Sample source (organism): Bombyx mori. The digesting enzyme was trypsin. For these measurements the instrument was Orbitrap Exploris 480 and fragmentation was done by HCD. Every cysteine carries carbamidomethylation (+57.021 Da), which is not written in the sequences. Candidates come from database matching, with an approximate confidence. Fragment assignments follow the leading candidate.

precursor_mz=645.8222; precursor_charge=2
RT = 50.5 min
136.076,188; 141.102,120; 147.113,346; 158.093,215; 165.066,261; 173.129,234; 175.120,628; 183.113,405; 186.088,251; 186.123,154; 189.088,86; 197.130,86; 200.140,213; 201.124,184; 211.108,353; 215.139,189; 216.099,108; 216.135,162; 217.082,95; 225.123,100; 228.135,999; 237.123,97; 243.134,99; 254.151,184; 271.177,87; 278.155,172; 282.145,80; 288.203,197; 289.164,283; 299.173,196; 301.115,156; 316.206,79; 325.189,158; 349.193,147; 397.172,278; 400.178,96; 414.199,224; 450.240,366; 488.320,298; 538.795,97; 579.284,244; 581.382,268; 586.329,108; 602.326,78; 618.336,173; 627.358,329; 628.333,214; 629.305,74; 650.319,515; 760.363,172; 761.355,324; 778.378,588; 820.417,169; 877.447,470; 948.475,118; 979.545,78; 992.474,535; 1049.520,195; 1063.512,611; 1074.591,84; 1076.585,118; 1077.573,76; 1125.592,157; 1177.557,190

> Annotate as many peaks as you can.
147.113 is y1 +K | 278.155 is y2 +M | 349.193 is y3 +A | 450.240 is y4 +T | 579.284 is y5 +E | 650.319 is y6 +A | 778.378 is y7 +Q | 877.447 is y8 +V | 992.474 is y9 +D | 1063.512 is y10 +A | 1177.557 is y11 +N | 228.135 is b2 +LN | 299.173 is b3 +A | 414.199 is b4 +D | 760.363 is y7-H2O | 761.355 is y7-NH3 | 211.108 is b2-NH3 | 282.145 is b3-NH3 | 397.172 is b4-NH3 | 200.140 is a2 | 271.177 is a3 | 158.093 is internal-NA-CO | 186.088 is internal-NA | 301.115 is internal-NAD

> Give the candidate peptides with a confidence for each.
1. LNADVQAETAMK	99%